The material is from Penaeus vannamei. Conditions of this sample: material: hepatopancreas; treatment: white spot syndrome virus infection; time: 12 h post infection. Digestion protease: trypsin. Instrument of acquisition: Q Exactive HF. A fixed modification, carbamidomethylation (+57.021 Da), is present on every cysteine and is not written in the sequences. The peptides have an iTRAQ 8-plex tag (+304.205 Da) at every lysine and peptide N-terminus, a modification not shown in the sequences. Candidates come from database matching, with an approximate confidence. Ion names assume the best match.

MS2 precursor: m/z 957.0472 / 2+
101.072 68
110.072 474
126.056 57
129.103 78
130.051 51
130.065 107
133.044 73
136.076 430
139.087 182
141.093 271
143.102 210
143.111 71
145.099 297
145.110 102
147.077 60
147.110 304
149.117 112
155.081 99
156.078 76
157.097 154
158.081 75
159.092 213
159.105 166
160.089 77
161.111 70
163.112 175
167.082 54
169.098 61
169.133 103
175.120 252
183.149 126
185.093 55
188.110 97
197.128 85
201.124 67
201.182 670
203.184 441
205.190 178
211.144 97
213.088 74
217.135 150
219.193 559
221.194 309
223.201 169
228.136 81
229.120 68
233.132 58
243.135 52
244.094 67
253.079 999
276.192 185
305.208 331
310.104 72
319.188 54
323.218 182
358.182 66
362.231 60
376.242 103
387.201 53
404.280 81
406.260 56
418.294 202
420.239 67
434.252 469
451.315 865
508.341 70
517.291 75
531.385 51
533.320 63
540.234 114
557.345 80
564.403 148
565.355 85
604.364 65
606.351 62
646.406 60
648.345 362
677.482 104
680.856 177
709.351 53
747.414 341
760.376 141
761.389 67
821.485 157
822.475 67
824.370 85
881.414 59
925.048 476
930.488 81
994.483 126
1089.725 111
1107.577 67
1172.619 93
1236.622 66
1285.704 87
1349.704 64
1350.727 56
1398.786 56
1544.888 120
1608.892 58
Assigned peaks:
451.315 y1 +K
564.403 y2 +I
677.482 y3 +L
1089.725 y7
434.252 b1 +E
709.351 b3 +M(+15.99)Q
824.370 b4 +D
881.414 b5 +G
994.483 b6 +I
1107.577 b7 +L
1236.622 b8 +E
1349.704 b9 +L
508.341 y6-NH3^2
517.291 b2-CH4SO
760.376 b4-CH4SO
930.488 b6-CH4SO
1172.619 b8-CH4SO
1285.704 b9-CH4SO
1398.786 b10-CH4SO
406.260 a1
925.048 p-CH4SO^2
101.072 imm Q
Proposed peptide: EM(+15.99)QDGILELIK
Conf.: 0.90
Molecular formula: C70[13C]14H145N19[15N]2O26S; Error: -0.1 ppm; Bond coverage: 9 of 10; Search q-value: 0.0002; Observed mass: 1912.080 Da; Order not fixed by the main ion series: M2-Q3